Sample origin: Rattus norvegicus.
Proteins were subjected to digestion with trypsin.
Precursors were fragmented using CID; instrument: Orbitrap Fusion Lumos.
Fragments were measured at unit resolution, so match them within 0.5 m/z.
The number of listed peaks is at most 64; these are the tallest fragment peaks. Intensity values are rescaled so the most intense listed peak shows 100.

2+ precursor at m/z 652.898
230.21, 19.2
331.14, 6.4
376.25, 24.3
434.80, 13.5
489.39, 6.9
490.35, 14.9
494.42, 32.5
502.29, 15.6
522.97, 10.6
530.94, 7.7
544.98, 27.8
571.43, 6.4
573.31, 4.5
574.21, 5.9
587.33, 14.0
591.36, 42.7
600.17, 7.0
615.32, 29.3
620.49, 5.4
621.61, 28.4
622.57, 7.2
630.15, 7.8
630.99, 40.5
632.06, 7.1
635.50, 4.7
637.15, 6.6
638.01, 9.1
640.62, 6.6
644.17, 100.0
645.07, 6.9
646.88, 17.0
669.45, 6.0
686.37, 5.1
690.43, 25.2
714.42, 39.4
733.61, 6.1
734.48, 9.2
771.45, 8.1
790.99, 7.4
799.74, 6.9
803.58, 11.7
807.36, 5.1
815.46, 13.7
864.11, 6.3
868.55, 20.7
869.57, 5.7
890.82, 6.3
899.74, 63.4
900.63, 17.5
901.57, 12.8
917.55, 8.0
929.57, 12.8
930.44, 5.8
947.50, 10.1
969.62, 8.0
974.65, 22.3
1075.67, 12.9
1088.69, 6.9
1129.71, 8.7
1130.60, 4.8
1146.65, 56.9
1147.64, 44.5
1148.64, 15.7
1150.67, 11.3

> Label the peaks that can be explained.
331.14 is b1+, 376.25 is y1+, 490.35 is y2+, 502.29 is b3+, 573.31 is y3-H2O+, 587.33 is a4+, 591.36 is y3+, 615.32 is b4+, 644.17 is precursor-H2O++, 686.37 is a5+, 690.43 is y4+, 714.42 is b5+, 803.58 is y5+, 815.46 is b6+, 917.55 is y6+, 929.57 is b7+, 930.44 is b7+ iso1, 974.65 is y7+

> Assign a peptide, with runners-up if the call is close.
(tmt)-TGNLVTNK(tmt) (confidence 99%)

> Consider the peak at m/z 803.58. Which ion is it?
For m/z 803.58, the assignment is y5+: the last 5 residues (LVTNK), charge 1+.